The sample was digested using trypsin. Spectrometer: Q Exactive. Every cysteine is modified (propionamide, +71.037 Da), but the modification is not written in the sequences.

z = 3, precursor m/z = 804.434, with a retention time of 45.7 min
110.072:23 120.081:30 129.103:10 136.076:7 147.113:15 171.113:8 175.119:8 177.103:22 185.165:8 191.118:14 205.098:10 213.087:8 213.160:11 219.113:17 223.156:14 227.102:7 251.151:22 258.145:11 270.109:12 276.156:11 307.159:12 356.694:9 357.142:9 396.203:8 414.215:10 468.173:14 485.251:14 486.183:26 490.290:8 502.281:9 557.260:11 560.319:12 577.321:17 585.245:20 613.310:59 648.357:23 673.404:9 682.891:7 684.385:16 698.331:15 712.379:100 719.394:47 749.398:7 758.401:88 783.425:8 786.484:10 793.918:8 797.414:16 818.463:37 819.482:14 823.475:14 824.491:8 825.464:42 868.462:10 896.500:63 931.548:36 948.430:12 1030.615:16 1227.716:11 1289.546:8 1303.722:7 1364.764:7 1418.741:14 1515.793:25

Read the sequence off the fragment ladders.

Precursor neutral mass is 2410.280 Da (m/z 804.434, charge state 3+).

The y-ion series, read from the C-terminus, with a start of 19.018 (water plus a proton):
y1 147.113: +128.095 = K
y2 276.156: +129.043 = E
y4 490.290: +214.134 = perhaps L/I + T (order unknown)
y5 577.321: +87.031 = S
y6 648.357: +71.036 = A
y7 719.394: +71.037 = A
y8 818.463: +99.069 = V
y9 931.548: +113.085 = L/I
y10 1030.615: +99.067 = V
y? 1303.722: +273.107 = perhaps C(+71.04) + V, or S + W (order unknown)
y? 1418.741: +115.019 = maybe D
y? 1515.793: +97.052 = P
From the final y ion to the whole peptide (MH+): 895.49 = an unassigned stretch

b series (read from the N-terminus; start 1.007, a proton):
b2 251.151: +250.144 = perhaps H + L/I (order unknown)
b3 414.215: +163.064 = Y
b4 485.251: +71.036 = A
b5 613.310: +128.059 = Q
b6 712.379: +99.069 = V
b7 825.464: +113.085 = L/I
b8 896.500: +71.036 = A

Together the steps give [250.144 Da]YAQVLAP[115.019 Da][273.107 Da]VLVAAS[214.134 Da]EK, with each open stretch written as its mass. I and L are not distinguished.

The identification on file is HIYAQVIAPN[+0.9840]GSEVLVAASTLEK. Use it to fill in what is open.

250.144 = HI (calculated 250.143)
115.019 = N[+0.9840] (calculated 115.027)
273.107 = GSE (calculated 273.096)
214.134 = TL (calculated 214.132)
Calculated mass 2410.274 Da; observed 2410.280 Da.

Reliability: almost certain
Interpreted peaks: y1 at 147.113; y2 at 276.156; y4 at 490.290; y5 at 577.321; y6 at 648.357; y7 at 719.394; y8 at 818.463; y9 at 931.548; y10 at 1030.615; y13 at 1303.722; y14 at 1418.741; y15 at 1515.793; y15^2+ at 758.401; y16^2+ at 793.918; b2 at 251.151; b3 at 414.215; b4 at 485.251; b5 at 613.310; b5^2+ at 307.159; b6 at 712.379; b6^2+ at 356.694; b7 at 825.464; b8 at 896.500; b15^2+ at 797.414; y1-H2O at 129.103; y2-H2O at 258.145; y15-H2O^2+ at 749.398; b3-H2O at 396.203; a2 at 223.156; a6 at 684.385; internal-VA at 171.113; internal-VI-CO at 185.165; internal-PN[+0.9840] at 213.087; internal-VI at 213.160; internal-PN[+0.9840]G at 270.109; internal-PN[+0.9840]GS at 357.142; internal-PN[+0.9840]GSE at 486.183; imm H at 110.072; imm Y at 136.076